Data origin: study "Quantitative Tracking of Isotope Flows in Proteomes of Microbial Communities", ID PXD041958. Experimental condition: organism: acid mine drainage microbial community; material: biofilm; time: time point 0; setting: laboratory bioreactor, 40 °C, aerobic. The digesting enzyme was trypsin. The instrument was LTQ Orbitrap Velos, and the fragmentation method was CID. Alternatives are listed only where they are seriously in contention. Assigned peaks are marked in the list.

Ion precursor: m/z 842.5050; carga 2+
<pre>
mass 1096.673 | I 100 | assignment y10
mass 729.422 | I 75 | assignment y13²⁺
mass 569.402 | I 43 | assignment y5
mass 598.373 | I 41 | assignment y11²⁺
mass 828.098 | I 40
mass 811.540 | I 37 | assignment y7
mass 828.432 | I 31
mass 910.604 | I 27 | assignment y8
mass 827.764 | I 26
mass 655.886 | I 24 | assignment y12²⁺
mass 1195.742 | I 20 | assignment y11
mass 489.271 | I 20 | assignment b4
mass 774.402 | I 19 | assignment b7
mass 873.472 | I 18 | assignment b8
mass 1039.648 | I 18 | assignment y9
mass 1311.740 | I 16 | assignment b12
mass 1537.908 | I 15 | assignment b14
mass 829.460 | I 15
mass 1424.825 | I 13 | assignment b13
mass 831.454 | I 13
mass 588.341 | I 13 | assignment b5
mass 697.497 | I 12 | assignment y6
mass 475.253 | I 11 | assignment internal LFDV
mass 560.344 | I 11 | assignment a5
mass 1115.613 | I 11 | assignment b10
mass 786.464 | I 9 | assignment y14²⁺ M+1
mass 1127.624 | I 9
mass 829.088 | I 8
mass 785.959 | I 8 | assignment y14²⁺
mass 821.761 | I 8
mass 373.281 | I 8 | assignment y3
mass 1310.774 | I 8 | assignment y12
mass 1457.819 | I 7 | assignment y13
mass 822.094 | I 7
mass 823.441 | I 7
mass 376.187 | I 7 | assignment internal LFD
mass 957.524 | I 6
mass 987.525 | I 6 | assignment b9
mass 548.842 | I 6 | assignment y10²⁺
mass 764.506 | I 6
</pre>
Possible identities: {"LLFDVGEVNKPVLLK": "very strong"}
Formula: C80H134N18O21
Precursor error: -1.0 ppm
Bond coverage: 13 of 14
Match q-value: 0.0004
Order taken from the database: P11-V12